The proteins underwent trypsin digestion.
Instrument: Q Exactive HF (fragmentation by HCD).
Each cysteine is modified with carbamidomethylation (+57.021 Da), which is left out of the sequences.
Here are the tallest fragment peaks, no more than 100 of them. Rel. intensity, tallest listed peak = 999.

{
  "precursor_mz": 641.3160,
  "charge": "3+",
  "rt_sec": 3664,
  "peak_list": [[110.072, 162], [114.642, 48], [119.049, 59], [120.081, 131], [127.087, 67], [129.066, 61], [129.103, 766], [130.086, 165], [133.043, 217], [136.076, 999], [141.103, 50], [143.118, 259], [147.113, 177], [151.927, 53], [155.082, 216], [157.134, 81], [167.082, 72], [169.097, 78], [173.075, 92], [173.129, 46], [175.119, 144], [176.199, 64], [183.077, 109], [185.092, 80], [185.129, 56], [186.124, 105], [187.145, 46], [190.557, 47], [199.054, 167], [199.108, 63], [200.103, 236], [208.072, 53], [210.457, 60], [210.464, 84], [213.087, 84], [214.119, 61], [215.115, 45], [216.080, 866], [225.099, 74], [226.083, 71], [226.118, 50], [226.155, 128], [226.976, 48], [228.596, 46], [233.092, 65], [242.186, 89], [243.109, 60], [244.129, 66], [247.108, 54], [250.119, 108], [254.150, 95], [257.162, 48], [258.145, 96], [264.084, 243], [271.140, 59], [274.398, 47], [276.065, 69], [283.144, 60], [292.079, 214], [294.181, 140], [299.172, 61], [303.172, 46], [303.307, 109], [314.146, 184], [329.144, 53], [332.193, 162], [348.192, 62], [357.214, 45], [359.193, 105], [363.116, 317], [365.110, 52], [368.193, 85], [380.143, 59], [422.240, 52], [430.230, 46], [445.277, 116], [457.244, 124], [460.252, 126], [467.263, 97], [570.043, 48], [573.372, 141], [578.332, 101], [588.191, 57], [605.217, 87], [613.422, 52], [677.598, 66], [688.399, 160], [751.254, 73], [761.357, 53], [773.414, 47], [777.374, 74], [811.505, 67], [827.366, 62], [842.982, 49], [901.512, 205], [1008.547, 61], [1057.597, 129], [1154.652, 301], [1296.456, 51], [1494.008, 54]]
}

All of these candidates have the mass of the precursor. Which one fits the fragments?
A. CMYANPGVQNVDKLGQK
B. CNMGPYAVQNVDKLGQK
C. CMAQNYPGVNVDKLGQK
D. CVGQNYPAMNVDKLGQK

Best fit: C
Series b and y, matched ions: 7 for A, 6 for B, 11 for C and 6 for D.

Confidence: high, 99%
Peak labels: 129.103 -> y1-H2O, 130.086 -> y1-NH3, 133.043 -> a1, 136.076 -> immonium Y, 147.113 -> y1, 254.150 -> int(PGV), 257.162 -> y2-H2O, 258.145 -> y2-NH3, 264.084 -> a2, 271.140 -> int(GVN), 292.079 -> b2, 299.172 -> int(LGQ), 314.146 -> int(AQN), 329.144 -> int(NVD), 332.193 -> y3, 357.214 -> int(DKL), 363.116 -> b3, 368.193 -> int(PGVN), 445.277 -> y4, 457.244 -> int(NVDK), 467.263 -> int(PGVNV), 573.372 -> y5, 588.191 -> b5-NH3, 605.217 -> b5, 688.399 -> y6, 751.254 -> b6-NH3, 901.512 -> y8, 1057.597 -> y10, 1154.652 -> y11